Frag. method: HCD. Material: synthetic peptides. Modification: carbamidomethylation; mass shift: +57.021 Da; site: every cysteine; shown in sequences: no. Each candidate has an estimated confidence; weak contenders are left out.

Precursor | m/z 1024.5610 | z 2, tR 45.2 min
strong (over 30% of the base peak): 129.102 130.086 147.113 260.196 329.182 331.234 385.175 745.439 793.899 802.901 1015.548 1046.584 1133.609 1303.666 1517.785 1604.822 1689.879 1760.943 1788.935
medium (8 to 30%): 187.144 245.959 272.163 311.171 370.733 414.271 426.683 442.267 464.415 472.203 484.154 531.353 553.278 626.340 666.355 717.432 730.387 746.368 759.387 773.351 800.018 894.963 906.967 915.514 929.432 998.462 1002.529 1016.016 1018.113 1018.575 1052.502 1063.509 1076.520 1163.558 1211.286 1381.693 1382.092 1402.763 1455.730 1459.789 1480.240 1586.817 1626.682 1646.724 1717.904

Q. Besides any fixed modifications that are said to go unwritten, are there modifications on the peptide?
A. Modifications to report: none.

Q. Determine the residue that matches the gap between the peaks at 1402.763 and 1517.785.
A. With a residue mass of 115.027, aspartate (D) matches the gap of 115.022.

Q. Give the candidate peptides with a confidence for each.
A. ITNIFRPGFSPTADSLALK, probability 99%

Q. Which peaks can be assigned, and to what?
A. y1 = 147.113, y2 = 260.196, y3 = 331.234, y5 = 531.353, y9 = 915.514, y10 = 1002.529, y13 = 1303.666, y14 = 1459.789, y14++ = 730.387, b3 = 329.182, b4 = 442.267, b6 = 745.439, b9 = 1046.584, b10 = 1133.609, b12++ = 666.355, b13 = 1402.763, b14 = 1517.785, b14++ = 759.387, b15 = 1604.822, b15++ = 802.901, b16 = 1717.904, b17 = 1788.935, b17++ = 894.963, y1-H2O = 129.102, y1-NH3 = 130.086, b3-H2O = 311.171, b15-H2O = 1586.817, b15-H2O++ = 793.899, a2 = 187.144, a4 = 414.271, a17 = 1760.943, p-H2O++ = 1015.548, int PTADS = 472.203